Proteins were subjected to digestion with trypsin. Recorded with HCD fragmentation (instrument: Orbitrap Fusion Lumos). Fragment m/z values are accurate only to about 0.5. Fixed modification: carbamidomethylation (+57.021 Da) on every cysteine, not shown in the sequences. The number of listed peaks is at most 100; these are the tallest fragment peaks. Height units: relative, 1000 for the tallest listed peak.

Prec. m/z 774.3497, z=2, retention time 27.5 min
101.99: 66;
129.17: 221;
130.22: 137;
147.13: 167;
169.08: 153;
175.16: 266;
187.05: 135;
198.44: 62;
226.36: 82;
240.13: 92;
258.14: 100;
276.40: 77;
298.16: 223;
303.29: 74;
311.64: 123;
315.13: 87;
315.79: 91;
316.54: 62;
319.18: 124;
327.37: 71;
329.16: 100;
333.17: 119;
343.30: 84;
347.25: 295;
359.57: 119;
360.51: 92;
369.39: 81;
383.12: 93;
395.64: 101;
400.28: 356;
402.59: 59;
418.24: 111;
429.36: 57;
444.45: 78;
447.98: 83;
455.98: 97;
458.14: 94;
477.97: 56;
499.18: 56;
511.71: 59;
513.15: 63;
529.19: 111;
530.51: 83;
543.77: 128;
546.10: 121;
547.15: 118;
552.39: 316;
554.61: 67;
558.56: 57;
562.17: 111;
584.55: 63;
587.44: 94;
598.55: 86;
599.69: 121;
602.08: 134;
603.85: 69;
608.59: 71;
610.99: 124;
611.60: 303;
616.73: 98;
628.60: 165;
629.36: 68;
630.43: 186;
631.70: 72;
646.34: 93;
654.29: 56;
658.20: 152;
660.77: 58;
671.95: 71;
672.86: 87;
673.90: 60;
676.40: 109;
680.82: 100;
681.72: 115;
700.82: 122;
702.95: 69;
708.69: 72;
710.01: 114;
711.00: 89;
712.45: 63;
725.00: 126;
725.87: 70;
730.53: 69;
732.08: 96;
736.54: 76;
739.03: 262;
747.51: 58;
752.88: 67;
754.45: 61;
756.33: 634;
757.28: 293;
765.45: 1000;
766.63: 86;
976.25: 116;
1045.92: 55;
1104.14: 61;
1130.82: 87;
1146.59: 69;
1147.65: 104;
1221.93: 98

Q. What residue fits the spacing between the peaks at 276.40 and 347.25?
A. The spacing of 70.85 matches alanine (A), whose residue mass is 71.04.

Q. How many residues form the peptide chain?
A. Residues: 15.

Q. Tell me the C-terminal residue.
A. K, that is, lysine.

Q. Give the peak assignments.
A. y1 147.13, y2 276.40, y3 347.25, y4 418.24, y6 676.40, y11(2+) 552.39, y14(2+) 710.01, b2 187.05, b7 630.43, y1-18 129.17, y2-18 258.14, y3-18 329.16, y4-18 400.28, y5-18 529.19, b2-18 169.08, b3-18 298.16, a1 101.99, precursor-18(2+) 765.45

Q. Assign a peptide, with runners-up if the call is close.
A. EGEEGAGNKEEAAEK
Est. probability: 99%

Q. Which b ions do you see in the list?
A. b2 and b7.

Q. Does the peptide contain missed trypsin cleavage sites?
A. The enzyme failed to cut after K9, giving a count of 1.

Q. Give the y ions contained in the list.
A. y1, y2, y3, y4, y6, y11 and y14.

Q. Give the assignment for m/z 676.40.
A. Ion y6 is the peak at m/z 676.40: the last 6 residues (EEAAEK), charge 1+.